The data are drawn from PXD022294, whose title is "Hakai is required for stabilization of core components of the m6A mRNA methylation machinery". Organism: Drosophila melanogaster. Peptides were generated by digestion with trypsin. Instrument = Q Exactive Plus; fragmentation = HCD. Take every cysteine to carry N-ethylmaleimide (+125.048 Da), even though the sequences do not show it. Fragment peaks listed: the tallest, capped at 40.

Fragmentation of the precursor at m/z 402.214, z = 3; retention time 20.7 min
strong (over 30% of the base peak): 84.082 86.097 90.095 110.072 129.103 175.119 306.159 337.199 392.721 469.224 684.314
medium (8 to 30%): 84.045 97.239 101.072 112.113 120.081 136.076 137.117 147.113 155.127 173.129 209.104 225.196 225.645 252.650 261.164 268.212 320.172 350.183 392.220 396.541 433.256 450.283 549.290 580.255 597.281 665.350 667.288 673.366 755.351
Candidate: KAHLASQYMR
Conf.: high
Modified residues: none | Monoisotopic mass: 1203.6183 Da | Matched intensity: 67% | Source protein: Polyadenylate-binding protein (pAbp, P21187) | Protein's organism: Drosophila melanogaster | Observed mass: 1203.620 Da | Order not fixed by the main ion series: K1-H3
Assigned peaks: 84.045 -> immonium Q-NH3 | 84.082 -> immonium K-NH3 | 86.097 -> immonium L/I | 101.072 -> immonium Q | 110.072 -> immonium H | 136.076 -> immonium Y | 175.119 -> y1 | 209.104 -> int(AH) | 225.645 -> b4(2+) | 252.650 -> b5-NH3(2+) | 261.164 -> b5(2+) | 306.159 -> y2 | 320.172 -> b3-NH3 | 337.199 -> b3 | 396.541 -> precursor-NH3(3+) | 433.256 -> b4-NH3 | 450.283 -> b4 | 469.224 -> y3 | 580.255 -> y4-NH3 | 597.281 -> y4 | 667.288 -> y5-NH3 | 684.314 -> y5 | 755.351 -> y6